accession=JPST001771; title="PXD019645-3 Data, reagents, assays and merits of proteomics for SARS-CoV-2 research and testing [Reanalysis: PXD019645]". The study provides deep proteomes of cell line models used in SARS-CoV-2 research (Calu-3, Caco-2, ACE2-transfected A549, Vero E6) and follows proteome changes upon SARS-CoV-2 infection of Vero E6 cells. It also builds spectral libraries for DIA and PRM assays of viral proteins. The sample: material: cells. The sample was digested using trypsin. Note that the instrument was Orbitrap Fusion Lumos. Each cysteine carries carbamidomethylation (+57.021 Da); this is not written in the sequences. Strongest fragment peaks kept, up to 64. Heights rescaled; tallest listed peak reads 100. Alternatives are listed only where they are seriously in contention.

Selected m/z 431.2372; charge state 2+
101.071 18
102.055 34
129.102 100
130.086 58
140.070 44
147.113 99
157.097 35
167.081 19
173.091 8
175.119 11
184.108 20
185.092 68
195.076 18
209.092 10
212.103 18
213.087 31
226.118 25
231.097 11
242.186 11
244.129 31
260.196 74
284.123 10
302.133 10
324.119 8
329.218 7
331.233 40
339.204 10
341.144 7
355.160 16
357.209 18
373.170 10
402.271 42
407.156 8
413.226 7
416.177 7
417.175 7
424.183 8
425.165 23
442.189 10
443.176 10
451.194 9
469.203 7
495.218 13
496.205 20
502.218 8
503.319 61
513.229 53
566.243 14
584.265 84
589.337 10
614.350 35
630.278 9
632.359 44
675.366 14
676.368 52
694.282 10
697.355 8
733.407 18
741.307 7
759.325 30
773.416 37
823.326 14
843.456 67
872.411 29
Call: QTETAALK
P(correct): 99%
Runners-up: none
Intensity explained: 58%
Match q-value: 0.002
Measured neutral mass: 860.460 Da
Ions assigned: 101.071 = a1 | 102.055 = imm(E) | 129.102 = y1-H2O | 130.086 = y1-NH3 | 147.113 = y1 | 173.091 = internal TA | 212.103 = b2-H2O | 213.087 = b2-NH3 | 226.118 = internal TAA-H2O | 231.097 = internal TE | 242.186 = y2-H2O | 244.129 = internal TAA | 260.196 = y2 | 284.123 = internal ETA-H2O | 302.133 = internal ETA | 331.233 = y3 | 341.144 = b3-H2O | 373.170 = internal ETAA | 402.271 = y4 | 442.189 = b4-H2O | 443.176 = b4-NH3 | 503.319 = y5 | 513.229 = b5-H2O | 584.265 = b6-H2O | 614.350 = y6-H2O | 632.359 = y6 | 697.355 = b7-H2O | 733.407 = y7